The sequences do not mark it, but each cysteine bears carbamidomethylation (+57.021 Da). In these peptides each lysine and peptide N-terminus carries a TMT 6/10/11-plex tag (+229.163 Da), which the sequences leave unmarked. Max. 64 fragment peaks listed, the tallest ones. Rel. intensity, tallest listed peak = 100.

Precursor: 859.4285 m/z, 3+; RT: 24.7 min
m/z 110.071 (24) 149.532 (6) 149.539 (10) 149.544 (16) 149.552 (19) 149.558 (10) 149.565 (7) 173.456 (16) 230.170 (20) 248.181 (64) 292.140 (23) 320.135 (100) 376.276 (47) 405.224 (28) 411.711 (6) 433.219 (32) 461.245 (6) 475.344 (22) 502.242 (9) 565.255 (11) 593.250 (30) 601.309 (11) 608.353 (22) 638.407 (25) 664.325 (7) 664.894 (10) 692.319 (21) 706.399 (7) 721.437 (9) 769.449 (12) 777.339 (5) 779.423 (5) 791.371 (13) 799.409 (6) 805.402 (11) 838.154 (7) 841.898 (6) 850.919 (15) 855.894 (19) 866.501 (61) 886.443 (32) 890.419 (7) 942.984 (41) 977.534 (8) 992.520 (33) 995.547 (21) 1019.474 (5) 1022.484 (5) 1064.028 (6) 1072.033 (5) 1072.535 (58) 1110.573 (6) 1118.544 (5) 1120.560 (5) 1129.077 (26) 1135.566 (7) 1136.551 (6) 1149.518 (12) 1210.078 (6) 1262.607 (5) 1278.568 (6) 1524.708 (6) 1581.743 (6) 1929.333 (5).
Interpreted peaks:
376.276 → y1
475.344 → y2
638.407 → y3
769.449 → y4
866.501 → y5
995.547 → y6
1110.573 → y7
1118.544 → y17²⁺
411.711 → b5²⁺
461.245 → b6²⁺
1581.743 → b12
791.371 → b12²⁺
855.894 → b13²⁺
977.534 → y6-H2O
1524.708 → y11-H2O
110.071 → H immonium
230.170 → whole tag
ID: Q(-17.03)AHLCVLASNCDEPMYVK 85%
PTMs: ammonia loss on Q1 | Theoretical neutral mass: 2575.2639 Da | Error: -0.1 ppm | Matched intensity: 28% | Order taken from the database: A2-C5, L7-C11

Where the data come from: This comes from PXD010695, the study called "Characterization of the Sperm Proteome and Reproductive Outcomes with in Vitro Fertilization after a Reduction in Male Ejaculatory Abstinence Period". This sample is of Homo sapiens origin. Experimental condition: material: sperm from semen; clinical group: normal. The digestion used trypsin. Instrument: Orbitrap Fusion (fragmentation by HCD).